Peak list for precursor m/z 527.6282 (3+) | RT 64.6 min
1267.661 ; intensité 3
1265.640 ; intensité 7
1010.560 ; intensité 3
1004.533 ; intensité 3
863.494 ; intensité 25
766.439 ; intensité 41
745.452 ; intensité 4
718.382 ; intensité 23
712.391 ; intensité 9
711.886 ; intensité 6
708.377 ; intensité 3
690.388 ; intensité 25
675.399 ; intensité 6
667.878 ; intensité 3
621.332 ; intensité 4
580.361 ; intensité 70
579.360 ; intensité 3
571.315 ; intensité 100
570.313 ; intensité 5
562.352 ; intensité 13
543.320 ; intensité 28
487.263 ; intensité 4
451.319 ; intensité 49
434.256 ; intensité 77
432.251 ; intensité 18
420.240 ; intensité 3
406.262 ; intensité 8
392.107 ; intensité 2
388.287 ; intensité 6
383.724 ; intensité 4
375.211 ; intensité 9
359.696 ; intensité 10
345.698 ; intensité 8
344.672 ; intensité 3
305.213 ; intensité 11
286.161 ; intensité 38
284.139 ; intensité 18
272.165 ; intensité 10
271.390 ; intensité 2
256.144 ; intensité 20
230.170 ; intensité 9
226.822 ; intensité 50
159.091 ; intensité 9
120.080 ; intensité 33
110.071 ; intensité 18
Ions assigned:
  451.319 y1
  580.361 y2
  766.439 y3
  383.724 y3 2+
  863.494 y4
  432.251 y4 2+
  1010.560 y5
  434.256 b1
  571.315 b2
  286.161 b2 2+
  718.382 b3
  359.696 b3 2+
  562.352 y2-H2O
  375.211 y3-NH3 2+
  406.262 a1
  543.320 a2
  690.388 a3
  256.144 internal PW-CO
  284.139 internal PW
  110.071 imm. H
  120.080 imm. F
  159.091 imm. W
  305.213 whole tag
Sequences that fit:
- [TMTpro]-EHFPWEK[TMTpro] (99%)
Mods: a TMTpro tag on the N-terminus and a TMTpro tag on K7
Elemental formula: C63[13C]14H111N13[15N]4O18
Calculated monoisotopic mass: 1579.8644 Da
Order not shown by the fragments: none

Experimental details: Protein cleavage by trypsin. Spectra were acquired on Orbitrap Fusion Lumos.